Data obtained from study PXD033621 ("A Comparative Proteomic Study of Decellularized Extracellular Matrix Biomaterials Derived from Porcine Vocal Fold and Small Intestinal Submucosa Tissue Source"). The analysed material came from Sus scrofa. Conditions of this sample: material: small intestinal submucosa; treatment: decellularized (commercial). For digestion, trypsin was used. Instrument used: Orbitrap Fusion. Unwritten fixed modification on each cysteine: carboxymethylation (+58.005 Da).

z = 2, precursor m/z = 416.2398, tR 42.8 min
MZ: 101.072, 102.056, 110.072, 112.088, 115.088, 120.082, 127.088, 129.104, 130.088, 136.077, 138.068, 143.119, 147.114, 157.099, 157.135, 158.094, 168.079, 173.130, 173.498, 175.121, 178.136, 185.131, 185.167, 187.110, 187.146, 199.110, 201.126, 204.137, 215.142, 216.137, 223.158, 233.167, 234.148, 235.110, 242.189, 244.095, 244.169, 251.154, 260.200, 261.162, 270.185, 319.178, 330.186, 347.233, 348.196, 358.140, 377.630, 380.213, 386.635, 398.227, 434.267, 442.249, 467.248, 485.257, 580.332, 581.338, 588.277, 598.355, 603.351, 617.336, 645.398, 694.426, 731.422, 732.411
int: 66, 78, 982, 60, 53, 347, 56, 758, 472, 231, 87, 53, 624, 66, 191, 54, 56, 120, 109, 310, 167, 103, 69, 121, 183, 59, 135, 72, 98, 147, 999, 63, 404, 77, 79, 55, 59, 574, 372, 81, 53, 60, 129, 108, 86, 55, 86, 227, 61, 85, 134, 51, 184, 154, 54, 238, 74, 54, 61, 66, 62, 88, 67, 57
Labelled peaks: y1 +K at 147.114; y2 +S at 234.148; y3 +L at 347.233; y4 +S at 434.267; y5 +F at 581.338; y6 +I at 694.426; b2 +HI at 251.154; b3 +F at 398.227; b4 +S at 485.257; y1-H2O at 129.104; y1-NH3 at 130.088; y2-H2O at 216.137; b3-H2O at 380.213; b4-H2O at 467.248; b5-H2O at 580.332; a2 at 223.158; internal-SL-CO at 173.130; internal-SL at 201.126; internal-IF-CO at 233.167; internal-FS at 235.110; internal-IF at 261.162; internal-IFS-H2O at 330.186; internal-IFS at 348.196; imm H at 110.072; imm F at 120.082
Potential peptides: {"HIFSLSK": "99%"}
Molecular formula: C39H62N10O10